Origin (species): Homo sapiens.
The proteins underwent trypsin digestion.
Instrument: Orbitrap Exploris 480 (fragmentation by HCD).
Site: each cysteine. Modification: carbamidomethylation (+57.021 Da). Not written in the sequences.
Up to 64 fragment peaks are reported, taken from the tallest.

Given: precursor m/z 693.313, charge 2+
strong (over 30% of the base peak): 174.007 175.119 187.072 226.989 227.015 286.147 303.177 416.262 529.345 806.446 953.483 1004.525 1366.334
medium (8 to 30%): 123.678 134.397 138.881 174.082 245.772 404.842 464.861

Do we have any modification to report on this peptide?
Yes, modified as follows: oxidation on M5.

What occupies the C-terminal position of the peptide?
R, that is, arginine.

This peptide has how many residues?
Length: 11 residues.

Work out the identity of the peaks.
175.119,y1
187.072,b2
286.147,y2-NH3
303.177,y2
416.262,y3
529.345,y4
806.446,y6
953.483,y7

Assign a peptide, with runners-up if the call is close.
EGMDM[Oxidation]NYIIQR
Confidence in the match: confident, 99%

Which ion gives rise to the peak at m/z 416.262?
m/z 416.262 is assigned as y3, that is, the last 3 residues (IQR), charge 1+.

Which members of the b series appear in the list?
b2.

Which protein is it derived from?
SAP30-binding protein (SAP30BP, Q9UHR5), residues 145 to 155.

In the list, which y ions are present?
y1, y2, y3, y4, y6 and y7.